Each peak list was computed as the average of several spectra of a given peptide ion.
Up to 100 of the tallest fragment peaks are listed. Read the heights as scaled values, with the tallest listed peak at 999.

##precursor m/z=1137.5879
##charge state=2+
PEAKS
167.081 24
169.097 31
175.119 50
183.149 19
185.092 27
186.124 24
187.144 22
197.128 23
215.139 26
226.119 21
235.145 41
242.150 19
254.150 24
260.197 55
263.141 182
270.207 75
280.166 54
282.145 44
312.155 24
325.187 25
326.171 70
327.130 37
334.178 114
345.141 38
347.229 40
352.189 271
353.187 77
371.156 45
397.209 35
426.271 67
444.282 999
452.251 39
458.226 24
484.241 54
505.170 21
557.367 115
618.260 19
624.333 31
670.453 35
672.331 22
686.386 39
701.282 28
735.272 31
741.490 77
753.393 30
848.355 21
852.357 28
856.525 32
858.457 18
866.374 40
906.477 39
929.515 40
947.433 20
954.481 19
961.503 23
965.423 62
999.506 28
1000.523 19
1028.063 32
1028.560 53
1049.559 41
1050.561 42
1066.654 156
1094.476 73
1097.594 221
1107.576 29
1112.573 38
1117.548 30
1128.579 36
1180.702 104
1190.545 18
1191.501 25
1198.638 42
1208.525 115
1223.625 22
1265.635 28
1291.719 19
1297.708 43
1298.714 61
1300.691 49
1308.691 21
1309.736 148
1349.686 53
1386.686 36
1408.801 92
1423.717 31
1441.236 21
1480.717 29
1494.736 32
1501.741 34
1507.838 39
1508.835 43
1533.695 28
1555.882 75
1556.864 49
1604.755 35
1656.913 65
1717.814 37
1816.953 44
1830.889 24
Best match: IN[Deamidated]TQC[Carbamidomethyl]TFVENPLDALIPSLK (more likely than not, 65%); or INTQ[Deamidated]C[Carbamidomethyl]TFVENPLDALIPSLK (less likely, 30%)
Source protein: Histidine-binding periplasmic protein (hisJ, P0AEU0)
Location: 63-82
Assignments, assuming the first:
int. PS-H2O	167.08
int. PS	185.09
y2	260.20
b3-H2O	312.16
int. NPL	325.19
int. PLD	326.17
int. N[Deamidated]TQ-H2O	327.13
int. N[Deamidated]TQ	345.14
y3	347.23
int. PLDA	397.21
y4-H2O	426.27
y4	444.28
b4	458.23
int. N[Deamidated]TQC[Carbamidomethyl]	505.17
y5	557.37
b5	618.26
y6	670.45
b6-H2O	701.28
y7	741.49
b7-H2O	848.36
y8	856.53
b7	866.37
b8-H2O	947.43
y10	1066.65
b9	1094.48
precursor-H2O++	1128.58
y11	1180.70
b10-NH3	1191.50
b10	1208.53
y12-H2O	1291.72
y12	1309.74
y13	1408.80
b13	1533.70
y14	1555.88
y14 iso1	1556.86
b14	1604.76
y15	1656.91
b15	1717.81
y16	1816.95
b16	1830.89

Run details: The analysed material came from Escherichia coli. Frag. method: HCD.